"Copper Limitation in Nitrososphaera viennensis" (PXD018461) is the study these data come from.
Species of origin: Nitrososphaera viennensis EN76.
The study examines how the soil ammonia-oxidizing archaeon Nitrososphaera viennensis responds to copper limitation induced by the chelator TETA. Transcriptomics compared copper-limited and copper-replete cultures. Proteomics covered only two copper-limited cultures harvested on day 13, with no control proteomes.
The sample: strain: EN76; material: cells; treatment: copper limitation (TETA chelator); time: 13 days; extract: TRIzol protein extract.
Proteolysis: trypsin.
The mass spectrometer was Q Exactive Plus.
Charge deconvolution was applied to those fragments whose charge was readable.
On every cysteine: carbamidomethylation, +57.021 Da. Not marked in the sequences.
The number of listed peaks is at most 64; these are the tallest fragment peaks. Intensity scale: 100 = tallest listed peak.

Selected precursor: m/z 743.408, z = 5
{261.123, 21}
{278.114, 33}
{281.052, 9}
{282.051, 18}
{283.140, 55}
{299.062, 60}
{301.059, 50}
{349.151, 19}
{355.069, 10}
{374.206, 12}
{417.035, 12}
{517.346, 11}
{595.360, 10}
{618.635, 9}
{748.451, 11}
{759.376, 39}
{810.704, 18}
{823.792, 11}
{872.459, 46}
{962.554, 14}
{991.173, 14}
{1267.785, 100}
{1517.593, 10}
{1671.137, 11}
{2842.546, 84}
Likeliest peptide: YNAKPGQLPYILMGDKAIEDLDVRPGDIIKITR - fairly high
Molecular formula: C167H274N44O49S
Calculated monoisotopic mass: 3712.0022 Da
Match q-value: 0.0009
Organism: Nitrososphaera viennensis
Stretches of unproven order: Y1-N2, K4-Q7, P9-K16, A17-D20, L21-D22, V23-I29, K30-R33
Fragment assignments: 1267.79 y11, 283.14 PGQ internal, 872.46 b8, 759.38 b7, 278.11 b2, 349.15 b3, 962.55 y17 2+, 374.21 LPY internal, 517.35 y4, 748.45 y13 2+